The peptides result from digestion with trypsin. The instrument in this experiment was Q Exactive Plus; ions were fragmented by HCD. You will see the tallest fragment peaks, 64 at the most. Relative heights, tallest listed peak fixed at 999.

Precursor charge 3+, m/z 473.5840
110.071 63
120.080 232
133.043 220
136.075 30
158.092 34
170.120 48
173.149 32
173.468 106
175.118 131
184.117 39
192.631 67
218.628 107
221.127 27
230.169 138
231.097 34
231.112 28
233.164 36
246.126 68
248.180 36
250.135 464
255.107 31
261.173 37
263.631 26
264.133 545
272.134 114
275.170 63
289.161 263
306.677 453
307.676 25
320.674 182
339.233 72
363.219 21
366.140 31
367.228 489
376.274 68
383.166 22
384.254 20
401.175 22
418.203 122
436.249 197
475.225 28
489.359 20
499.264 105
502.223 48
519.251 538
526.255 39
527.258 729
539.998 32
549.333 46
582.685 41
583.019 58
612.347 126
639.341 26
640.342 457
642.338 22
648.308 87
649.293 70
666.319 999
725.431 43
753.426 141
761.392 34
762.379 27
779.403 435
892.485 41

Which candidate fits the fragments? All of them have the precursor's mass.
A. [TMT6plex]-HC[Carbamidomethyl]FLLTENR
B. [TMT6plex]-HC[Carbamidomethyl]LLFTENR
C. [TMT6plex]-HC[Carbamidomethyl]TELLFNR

The answer is B. The b and y ions that match come to 9 for A, 14 for B and 7 for C.

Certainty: 0.99
Fragment matches: 110.071 -> imm. H; 120.080 -> imm. F; 133.043 -> imm. C(cam); 158.092 -> y1-NH3; 175.118 -> y1; 184.117 -> b1²⁺; 230.169 -> whole tag; 231.097 -> internal-TE; 264.133 -> b2²⁺; 272.134 -> y2-NH3; 289.161 -> y2; 320.674 -> b3²⁺; 339.233 -> a1; 367.228 -> b1; 401.175 -> y3-NH3; 418.203 -> y3; 499.264 -> a2; 502.223 -> y4-NH3; 519.251 -> y4; 527.258 -> b2; 612.347 -> a3; 640.342 -> b3; 648.308 -> y5-H2O; 649.293 -> y5-NH3; 666.319 -> y5; 725.431 -> a4; 753.426 -> b4; 761.392 -> y6-H2O; 762.379 -> y6-NH3; 779.403 -> y6; 892.485 -> y7